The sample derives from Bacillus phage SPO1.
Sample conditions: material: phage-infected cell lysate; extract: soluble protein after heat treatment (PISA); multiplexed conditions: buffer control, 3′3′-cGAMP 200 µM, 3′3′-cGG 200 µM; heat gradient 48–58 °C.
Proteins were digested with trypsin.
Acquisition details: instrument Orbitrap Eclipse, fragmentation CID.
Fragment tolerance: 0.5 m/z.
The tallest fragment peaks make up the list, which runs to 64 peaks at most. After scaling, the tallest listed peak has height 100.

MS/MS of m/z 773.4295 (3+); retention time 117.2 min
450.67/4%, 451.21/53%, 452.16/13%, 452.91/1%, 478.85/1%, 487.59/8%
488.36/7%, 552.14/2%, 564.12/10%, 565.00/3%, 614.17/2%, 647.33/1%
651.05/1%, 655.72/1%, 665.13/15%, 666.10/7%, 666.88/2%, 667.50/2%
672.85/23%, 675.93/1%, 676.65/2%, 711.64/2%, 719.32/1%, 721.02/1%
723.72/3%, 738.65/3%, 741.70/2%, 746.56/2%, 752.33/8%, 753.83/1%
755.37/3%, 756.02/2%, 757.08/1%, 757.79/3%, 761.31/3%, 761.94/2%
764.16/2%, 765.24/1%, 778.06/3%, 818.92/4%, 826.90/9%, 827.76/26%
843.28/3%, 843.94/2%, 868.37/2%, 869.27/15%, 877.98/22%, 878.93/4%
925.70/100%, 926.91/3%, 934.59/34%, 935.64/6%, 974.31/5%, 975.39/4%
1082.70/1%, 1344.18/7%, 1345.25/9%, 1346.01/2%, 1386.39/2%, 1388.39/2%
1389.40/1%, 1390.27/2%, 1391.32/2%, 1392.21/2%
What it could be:
* (tmtpro)-QTYDSTTNEPIVTIK(tmtpro) (confidence 99%)
PTMs: a TMTpro tag on the N-terminus and a TMTpro tag on K15
Theoretical neutral mass: 2317.2662 Da
Precursor mass error: +0.2 ppm
Intensity explained: 74%
Bonds covered: 5 of 14
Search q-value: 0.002
Neutral mass: 2317.267 Da
Peak assignments:
  451.21 y1
  564.12 y2
  665.13 y3
  764.16 y4
  974.31 y6
  487.59 y6²⁺
  1344.18 b9
  672.85 b9²⁺
  827.76 b12²⁺
  877.98 b13²⁺
  934.59 b14²⁺
  925.70 b14-H2O²⁺
  869.27 b13-H2O²⁺ or b13-NH3²⁺
  452.16 y1+i
  565.00 y2+i
  666.10 y3+i
  765.24 y4+i
  975.39 y6+i